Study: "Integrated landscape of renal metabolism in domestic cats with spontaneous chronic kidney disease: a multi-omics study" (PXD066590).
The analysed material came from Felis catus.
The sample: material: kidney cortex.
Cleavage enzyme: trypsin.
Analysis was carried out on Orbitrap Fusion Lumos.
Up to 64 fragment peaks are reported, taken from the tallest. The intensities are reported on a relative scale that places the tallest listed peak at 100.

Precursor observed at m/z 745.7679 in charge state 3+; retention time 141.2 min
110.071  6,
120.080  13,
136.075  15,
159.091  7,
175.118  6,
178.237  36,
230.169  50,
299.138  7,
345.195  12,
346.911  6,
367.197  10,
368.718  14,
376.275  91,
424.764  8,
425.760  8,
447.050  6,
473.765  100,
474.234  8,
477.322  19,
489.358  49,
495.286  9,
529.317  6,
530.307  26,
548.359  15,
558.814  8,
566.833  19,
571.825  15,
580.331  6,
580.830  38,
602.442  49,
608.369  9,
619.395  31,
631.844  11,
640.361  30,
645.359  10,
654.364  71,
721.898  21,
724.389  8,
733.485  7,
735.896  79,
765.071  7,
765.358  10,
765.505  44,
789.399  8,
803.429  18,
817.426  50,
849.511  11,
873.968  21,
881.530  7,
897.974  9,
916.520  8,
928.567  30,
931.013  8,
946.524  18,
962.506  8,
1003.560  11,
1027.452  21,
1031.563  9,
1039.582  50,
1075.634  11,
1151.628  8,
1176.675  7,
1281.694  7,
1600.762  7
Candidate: (+229.16)-DEK(+229.16)DLTFYYLIK(+229.16)
How sure: 0.99
PTMs: a TMT 6/10/11-plex tag on the N-terminus, a TMT 6/10/11-plex tag on K3 and a TMT 6/10/11-plex tag on K12
Precursor error: +0.5 ppm
Cleavages seen: 10 of 11
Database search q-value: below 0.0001
From protein: Pregnancy zone protein-like (PZP, A0ABI7YCX2)
Species: Felis catus
Neutral mass: 2234.282 Da
Residues the ladder does not order: K3-D4
Matched peaks: 120.08 immonium F | 136.08 immonium Y | 230.17 intact tag | 345.20 b1 | 376.28 y1 | 473.77 b4++ | 474.23 b2 | 489.36 y2 | 530.31 b5++ | 571.83 b6-H2O++ | 580.33 y7-NH3++ | 580.83 b6++ | 602.44 y3 | 645.36 b7-H2O++ | 654.36 b7++ | 735.90 b8++ | 765.51 y4 | 817.43 b9++ | 873.97 b10++ | 881.53 y10++ | 928.57 y5 | 946.52 b4 | 1075.63 y6 | 1176.68 y7